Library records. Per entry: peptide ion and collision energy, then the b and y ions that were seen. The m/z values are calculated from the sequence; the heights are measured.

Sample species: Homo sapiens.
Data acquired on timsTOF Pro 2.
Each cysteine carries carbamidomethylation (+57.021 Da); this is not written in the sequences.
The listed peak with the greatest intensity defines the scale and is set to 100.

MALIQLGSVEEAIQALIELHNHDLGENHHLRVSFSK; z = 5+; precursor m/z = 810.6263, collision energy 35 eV
1. (316.17,100) <b3>
2. (429.25,49) <b4>
3. (468.25,48) <y4>
4. (487.28,57) <y8^2>
5. (557.31,55) <b5>
6. (612.83,21) <y10^2>
7. (670.40,56) <b6>
8. (723.41,20) <y6>
9. (762.41,36) <y13^2>
10. (814.45,29) <b8>
11. (819.92,40) <y14^2>
12. (836.50,13) <y7>
13. (888.45,4) <y15^2>
14. (913.52,33) <b9>
15. (1014.00,18) <y17^2>
16. (1042.56,66) <b10>
17. (1070.54,49) <y18^2>
18. (1171.60,23) <b11>
19. (1191.61,43) <y20^2>
20. (1224.66,16) <y10>
21. (1242.64,27) <b12>
22. (1248.15,54) <y21^2>
23. (1283.67,57) <y22^2>
24. (1348.71,57) <b25^2>
25. (1355.72,29) <b13>
26. (1439.76,41) <y25^2>
27. (1504.28,38) <y26^2>

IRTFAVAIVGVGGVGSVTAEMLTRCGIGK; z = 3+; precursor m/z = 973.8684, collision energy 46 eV
1. (270.19,26) <b2>
2. (374.24,80) <y4>
3. (380.23,7) <b7^2>
4. (514.82,62) <b10^2>
5. (518.31,71) <b4>
6. (534.27,40) <y5>
7. (592.86,67) <b12^2>
8. (688.41,49) <b6>
9. (699.42,61) <b15^2>
10. (759.45,42) <b7>
11. (790.40,78) <y15^2>
12. (842.99,52) <b18^2>
13. (872.54,39) <b8>
14. (878.51,100) <b19^2>
15. (904.50,47) <y8>
16. (971.60,49) <b9>
17. (1028.63,36) <b10>
18. (1035.54,28) <y9>
19. (1116.60,57) <y23^2>
20. (1127.69,67) <b11>
21. (1164.59,21) <y10>
22. (1184.71,34) <b12>
23. (1241.74,52) <b13>
24. (1302.19,77) <b26^2>
25. (1336.67,8) <y12>
26. (1358.74,78) <b27^2>
27. (1579.79,44) <y15>
28. (1583.93,14) <b17>
29. (1678.86,33) <y16>

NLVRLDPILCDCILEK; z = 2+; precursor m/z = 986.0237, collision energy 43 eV
1. (389.24,93) <y3>
2. (662.35,50) <y5>
3. (711.41,73) <b6>
4. (921.55,100) <b8>
5. (1050.50,39) <y8>
6. (1260.63,47) <y10>
7. (1309.69,62) <b11>
8. (1375.66,40) <y11>

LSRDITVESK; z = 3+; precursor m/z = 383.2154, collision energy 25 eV
1. (234.14,84) <y2>
2. (357.22,50) <b3>
3. (363.19,20) <y3>
4. (462.26,100) <y4>
5. (472.25,94) <b4>
6. (474.26,50) <y8^2>
7. (517.78,94) <y9^2>
8. (563.30,47) <y5>
9. (585.34,83) <b5>
10. (676.39,26) <y6>
11. (686.38,45) <b6>
12. (785.45,32) <b7>
13. (791.41,44) <y7>

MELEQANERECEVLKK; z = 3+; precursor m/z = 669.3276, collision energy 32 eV
1. (261.09,70) <b2>
2. (374.17,30) <b3>
3. (487.36,63) <y4>
4. (551.25,88) <b9^2>
5. (595.81,82) <y9^2>
6. (688.35,72) <y11^2>
7. (702.31,55) <b6>
8. (752.38,37) <y12^2>
9. (809.85,93) <b13^2>
10. (816.90,50) <y13^2>
11. (873.45,100) <y14^2>
12. (937.97,6) <y15^2>

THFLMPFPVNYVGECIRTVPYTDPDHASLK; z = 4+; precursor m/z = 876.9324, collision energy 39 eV
1. (239.11,49) <b2>
2. (364.18,71) <b6^2>
3. (386.18,42) <b3>
4. (486.24,79) <b8^2>
5. (499.27,80) <b4>
6. (535.78,78) <b9^2>
7. (555.32,55) <y5>
8. (592.80,77) <b10^2>
9. (622.30,79) <y11^2>
10. (630.31,73) <b5>
11. (674.33,59) <b11^2>
12. (723.87,50) <b12^2>
13. (727.36,53) <b6>
14. (752.38,75) <b13^2>
15. (767.40,76) <y7>
16. (856.95,14) <y15^2>
17. (874.43,47) <b7>
18. (882.43,34) <y8>
19. (983.48,46) <y9>
20. (1001.49,95) <y17^2>
21. (1030.00,70) <y18^2>
22. (1031.51,71) <b17^2>
23. (1070.55,57) <b9>
24. (1079.53,58) <y19^2>
25. (1082.03,51) <b18^2>
26. (1131.56,52) <b19^2>
27. (1161.07,40) <y20^2>
28. (1184.59,45) <b10>
29. (1218.09,100) <y21^2>
30. (1243.60,48) <y11>
31. (1261.62,25) <b21^2>
32. (1316.15,79) <y23^2>
33. (1347.66,38) <b11>
34. (1369.66,42) <b23^2>

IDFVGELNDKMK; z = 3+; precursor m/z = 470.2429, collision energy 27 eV
1. (229.12,31) <b2>
2. (376.19,39) <b3>
3. (467.74,100) <y8^2>
4. (517.27,35) <y9^2>
5. (635.32,32) <y5>
6. (648.32,37) <y11^2>
7. (748.40,26) <y6>
8. (877.44,29) <y7>
9. (934.47,26) <y8>

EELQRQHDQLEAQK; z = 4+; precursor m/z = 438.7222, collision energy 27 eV
1. (346.21,58) <y3>
2. (582.77,89) <b9^2>
3. (656.34,8) <b5>
4. (831.42,100) <y7>
5. (968.48,53) <y8>
6. (1036.48,32) <b8>

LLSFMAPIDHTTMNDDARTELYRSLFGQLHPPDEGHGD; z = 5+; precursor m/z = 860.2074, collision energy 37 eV
1. (514.19,27) <y5>
2. (592.32,62) <b5>
3. (629.22,25) <y6>
4. (663.35,46) <b6>
5. (726.27,63) <y7>
6. (823.32,60) <y8>
7. (960.38,11) <y9>
8. (1019.49,100) <y18^2>

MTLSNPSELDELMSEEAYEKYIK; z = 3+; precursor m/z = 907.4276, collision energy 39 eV
1. (346.18,34) <b3>
2. (433.21,86) <b4>
3. (547.25,38) <b5>
4. (630.31,57) <y10^2>
5. (644.31,36) <b6>
6. (752.37,30) <y12^2>
7. (914.50,16) <y7>
8. (1038.99,24) <y17^2>
9. (1043.54,12) <y8>
10. (1087.51,100) <y18^2>
11. (1088.49,55) <b10>
12. (1144.54,30) <y19^2>
13. (1188.05,41) <y20^2>
14. (1244.59,56) <y21^2>
15. (1259.62,20) <y10>
16. (1295.12,20) <y22^2>
17. (1330.62,8) <b12>
18. (1390.66,36) <y11>